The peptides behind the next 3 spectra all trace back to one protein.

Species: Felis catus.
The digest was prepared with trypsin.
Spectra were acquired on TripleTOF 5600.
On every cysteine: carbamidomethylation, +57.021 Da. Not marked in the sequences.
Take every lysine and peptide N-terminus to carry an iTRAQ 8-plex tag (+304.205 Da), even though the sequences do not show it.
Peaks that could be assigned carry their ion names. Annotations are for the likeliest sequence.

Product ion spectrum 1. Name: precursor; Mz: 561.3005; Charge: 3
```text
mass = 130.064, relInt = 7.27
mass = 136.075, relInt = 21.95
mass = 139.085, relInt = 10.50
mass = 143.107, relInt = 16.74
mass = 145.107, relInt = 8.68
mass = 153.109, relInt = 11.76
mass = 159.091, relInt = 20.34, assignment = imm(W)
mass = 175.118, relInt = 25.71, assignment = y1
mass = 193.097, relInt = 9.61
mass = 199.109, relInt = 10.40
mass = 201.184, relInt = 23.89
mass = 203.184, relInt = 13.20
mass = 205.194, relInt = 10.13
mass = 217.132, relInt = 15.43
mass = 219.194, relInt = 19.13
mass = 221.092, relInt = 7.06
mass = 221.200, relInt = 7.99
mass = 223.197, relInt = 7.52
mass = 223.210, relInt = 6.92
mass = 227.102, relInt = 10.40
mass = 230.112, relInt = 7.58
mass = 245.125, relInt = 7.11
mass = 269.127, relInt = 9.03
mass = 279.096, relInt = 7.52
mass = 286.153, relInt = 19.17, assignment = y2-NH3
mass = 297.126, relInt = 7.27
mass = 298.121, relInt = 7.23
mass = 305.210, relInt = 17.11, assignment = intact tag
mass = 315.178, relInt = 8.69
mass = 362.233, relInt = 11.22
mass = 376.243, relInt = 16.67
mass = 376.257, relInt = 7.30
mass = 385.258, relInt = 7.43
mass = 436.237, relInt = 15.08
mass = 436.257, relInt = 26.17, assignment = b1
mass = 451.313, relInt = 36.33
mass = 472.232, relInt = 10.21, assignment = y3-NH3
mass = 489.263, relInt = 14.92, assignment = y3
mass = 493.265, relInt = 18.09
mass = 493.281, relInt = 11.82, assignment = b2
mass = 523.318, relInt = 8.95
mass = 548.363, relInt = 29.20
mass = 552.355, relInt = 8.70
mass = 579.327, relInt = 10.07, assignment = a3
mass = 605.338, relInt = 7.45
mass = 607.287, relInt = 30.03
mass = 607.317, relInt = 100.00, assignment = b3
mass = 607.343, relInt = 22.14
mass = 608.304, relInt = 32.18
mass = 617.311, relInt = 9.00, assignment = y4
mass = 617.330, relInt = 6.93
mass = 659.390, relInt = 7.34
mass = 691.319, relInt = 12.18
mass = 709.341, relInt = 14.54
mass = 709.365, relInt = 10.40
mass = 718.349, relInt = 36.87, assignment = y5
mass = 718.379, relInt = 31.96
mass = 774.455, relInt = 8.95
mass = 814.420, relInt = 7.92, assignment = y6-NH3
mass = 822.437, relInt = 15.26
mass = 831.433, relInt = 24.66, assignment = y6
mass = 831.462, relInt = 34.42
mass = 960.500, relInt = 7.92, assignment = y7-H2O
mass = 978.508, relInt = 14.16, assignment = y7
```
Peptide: MGNPFLTQWQR
Certainty: 90%

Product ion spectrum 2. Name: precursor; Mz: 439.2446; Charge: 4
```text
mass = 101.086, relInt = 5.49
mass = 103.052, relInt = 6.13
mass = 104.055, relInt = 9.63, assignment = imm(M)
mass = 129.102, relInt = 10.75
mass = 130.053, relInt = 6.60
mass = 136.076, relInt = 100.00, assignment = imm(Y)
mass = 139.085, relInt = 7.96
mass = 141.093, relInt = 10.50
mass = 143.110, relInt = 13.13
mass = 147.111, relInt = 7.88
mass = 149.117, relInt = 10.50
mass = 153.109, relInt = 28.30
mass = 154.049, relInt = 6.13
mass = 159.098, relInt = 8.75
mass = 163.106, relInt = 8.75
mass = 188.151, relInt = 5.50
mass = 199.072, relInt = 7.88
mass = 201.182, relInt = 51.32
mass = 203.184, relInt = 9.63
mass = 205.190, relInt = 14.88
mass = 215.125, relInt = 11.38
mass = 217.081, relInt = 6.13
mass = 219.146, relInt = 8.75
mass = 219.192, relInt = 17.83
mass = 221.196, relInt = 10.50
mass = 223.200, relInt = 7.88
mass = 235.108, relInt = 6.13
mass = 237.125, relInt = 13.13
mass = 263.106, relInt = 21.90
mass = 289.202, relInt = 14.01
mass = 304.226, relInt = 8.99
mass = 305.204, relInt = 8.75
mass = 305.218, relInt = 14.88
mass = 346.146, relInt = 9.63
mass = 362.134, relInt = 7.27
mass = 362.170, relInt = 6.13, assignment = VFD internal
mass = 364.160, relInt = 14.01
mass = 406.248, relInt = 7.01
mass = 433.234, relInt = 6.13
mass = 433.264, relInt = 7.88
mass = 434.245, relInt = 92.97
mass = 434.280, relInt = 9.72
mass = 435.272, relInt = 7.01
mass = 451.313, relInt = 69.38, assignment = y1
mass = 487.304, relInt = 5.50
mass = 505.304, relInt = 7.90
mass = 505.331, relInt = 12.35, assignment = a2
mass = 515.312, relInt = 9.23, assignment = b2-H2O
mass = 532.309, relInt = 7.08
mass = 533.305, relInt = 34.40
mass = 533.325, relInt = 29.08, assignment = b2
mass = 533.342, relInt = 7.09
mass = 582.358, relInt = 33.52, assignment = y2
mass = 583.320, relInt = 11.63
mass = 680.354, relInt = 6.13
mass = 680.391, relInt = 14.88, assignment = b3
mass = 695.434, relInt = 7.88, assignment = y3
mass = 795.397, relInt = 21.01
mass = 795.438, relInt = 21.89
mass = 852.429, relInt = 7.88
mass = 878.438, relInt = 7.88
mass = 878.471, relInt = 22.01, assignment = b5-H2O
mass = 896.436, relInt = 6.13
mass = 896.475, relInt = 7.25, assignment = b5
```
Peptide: EVFDTYIMK
Certainty: 99%

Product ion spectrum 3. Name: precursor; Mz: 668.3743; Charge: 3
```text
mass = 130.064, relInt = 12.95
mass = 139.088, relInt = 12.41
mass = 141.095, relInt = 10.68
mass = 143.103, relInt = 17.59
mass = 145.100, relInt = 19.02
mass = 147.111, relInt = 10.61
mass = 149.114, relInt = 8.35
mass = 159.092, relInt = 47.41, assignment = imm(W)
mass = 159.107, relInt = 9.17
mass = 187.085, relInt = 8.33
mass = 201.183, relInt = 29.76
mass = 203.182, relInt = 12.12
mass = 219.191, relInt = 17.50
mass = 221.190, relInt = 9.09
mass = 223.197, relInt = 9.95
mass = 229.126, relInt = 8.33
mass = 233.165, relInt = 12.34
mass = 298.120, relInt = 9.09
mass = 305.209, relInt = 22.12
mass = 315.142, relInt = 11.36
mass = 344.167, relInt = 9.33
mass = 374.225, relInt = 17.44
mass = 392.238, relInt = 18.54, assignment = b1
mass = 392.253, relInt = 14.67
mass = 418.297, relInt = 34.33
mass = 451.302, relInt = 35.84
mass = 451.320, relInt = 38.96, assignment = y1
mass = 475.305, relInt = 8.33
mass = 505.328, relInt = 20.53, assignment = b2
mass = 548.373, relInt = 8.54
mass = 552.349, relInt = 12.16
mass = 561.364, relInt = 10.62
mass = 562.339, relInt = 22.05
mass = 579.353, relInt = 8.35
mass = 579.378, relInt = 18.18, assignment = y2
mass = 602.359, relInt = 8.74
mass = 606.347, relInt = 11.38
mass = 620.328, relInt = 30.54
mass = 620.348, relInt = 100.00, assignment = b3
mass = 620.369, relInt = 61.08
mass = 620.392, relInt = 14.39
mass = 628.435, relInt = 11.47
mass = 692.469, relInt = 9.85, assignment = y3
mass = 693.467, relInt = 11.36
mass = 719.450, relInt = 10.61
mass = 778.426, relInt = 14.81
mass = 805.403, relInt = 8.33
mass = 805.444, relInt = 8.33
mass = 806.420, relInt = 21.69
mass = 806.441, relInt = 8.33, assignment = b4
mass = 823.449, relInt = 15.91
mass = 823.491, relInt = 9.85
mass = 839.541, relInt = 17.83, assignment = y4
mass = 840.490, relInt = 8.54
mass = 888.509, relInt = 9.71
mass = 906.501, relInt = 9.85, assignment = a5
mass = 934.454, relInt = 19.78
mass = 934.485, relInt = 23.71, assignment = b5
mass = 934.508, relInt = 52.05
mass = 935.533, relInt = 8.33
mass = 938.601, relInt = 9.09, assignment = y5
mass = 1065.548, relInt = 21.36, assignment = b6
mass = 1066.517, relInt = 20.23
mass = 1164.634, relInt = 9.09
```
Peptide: SLDWQMVFLQK
Certainty: 99%

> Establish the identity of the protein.
G protein-coupled receptor kinase (GRK2, A0ABI7YKR1).

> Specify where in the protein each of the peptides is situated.
EVFDTYIMK (107-115), SLDWQMVFLQK (455-465), MGNPFLTQWQR (568-578).

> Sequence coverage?
31 of 689 residues (4%).